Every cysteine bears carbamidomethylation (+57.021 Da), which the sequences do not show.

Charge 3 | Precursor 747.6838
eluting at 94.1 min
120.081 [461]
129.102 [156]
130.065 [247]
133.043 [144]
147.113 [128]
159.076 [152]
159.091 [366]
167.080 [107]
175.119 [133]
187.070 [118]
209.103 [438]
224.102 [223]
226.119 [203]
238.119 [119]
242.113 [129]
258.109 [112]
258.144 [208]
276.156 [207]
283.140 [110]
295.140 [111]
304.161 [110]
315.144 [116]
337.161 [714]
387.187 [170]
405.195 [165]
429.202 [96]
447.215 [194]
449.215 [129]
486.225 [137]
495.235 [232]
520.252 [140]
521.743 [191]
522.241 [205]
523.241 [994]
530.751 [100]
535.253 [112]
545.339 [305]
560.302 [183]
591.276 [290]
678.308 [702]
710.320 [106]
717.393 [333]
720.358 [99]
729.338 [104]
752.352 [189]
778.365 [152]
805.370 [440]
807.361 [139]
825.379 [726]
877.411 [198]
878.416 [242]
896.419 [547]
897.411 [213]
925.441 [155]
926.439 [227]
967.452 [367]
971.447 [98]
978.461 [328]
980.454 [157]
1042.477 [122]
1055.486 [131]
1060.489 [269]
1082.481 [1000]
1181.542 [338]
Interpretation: AHQWPQGPSAVDAAFSWEEK, high, 99%
Chemical formula: C102H141N27O31; Theoretical neutral mass: 2240.0287 Da; Matched intensity: 71%; Backbone bonds with an ion: 15 of 19; From protein: Hemopexin (HPX, P02790); Species: Homo sapiens; Observed mass: 2240.030 Da
Ion assignments:
imm. F	120.081
y1-H2O	129.102
y1	147.113
int(SA)	159.076
imm. W	159.091
int(DA)	187.070
b2	209.103
int(GPS-H2O)	224.102
int(PQ)	226.119
int(GPS)	242.113
int(DAA)	258.109
y2-H2O	258.144
y2	276.156
int(PQG)	283.140
int(QW)	315.144
b3	337.161
y3-H2O	387.187
y3	405.195
b9-H2O++	486.225
b9++	495.235
b10-H2O++	521.743
b10-NH3++	522.241
b4	523.241
b10++	530.751
y4	591.276
y5	678.308
y13-NH3++	710.320
b7	805.370
y6-H2O	807.361
y6	825.379
y7	896.419
y8	967.452
b9-H2O	971.447
b10-H2O	1042.477
b10	1060.489
y9	1082.481
y10	1181.542

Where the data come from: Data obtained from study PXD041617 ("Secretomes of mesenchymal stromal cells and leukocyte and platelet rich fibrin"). The sample material stems from Homo sapiens. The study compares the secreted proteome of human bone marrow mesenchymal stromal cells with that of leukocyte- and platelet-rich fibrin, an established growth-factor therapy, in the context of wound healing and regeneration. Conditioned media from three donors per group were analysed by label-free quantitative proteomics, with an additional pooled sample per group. Proteolytic enzyme: trypsin. Fragmentation: HCD; instrument: LTQ Orbitrap Elite.